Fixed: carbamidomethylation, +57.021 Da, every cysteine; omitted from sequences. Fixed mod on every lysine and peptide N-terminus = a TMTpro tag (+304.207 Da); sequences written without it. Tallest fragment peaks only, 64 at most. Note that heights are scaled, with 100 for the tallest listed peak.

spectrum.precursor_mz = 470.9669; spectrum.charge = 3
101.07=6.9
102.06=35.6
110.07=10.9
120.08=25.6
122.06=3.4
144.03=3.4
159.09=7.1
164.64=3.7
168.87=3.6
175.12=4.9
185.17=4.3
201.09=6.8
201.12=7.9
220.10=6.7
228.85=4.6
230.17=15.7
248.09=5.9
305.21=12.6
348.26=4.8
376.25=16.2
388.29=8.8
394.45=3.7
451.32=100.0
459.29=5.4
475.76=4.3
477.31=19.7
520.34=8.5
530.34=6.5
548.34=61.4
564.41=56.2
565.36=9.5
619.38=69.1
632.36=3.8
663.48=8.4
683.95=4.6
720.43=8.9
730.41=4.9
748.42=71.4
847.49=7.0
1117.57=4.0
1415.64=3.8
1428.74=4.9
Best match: ATAAEVLK
Confidence in the match: near certain
Modified residues: only the fixed ones | Precursor error: +3.5 ppm | Intensity explained: 76% | Bond coverage: 7 of 7 | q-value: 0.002 | Neutral mass: 1409.879 Da | Order not shown by the fragments: none
Peak identities:
- immonium E, 102.06
- internal-AE, 201.09
- cleaved tag, 305.21
- a1, 348.26
- b1, 376.25
- y1, 451.32
- b2-H2O, 459.29
- b2, 477.31
- a3, 520.34
- b3-H2O, 530.34
- b3, 548.34
- y2, 564.41
- b4, 619.38
- y3, 663.48
- a5, 720.43
- b5-H2O, 730.41
- b5, 748.42
- b6, 847.49

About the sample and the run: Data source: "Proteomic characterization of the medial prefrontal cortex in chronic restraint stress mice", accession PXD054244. Source species: Mus musculus. Sample details: material: medial prefrontal cortex. The sample was digested using trypsin. Instrument used: Orbitrap Fusion Lumos.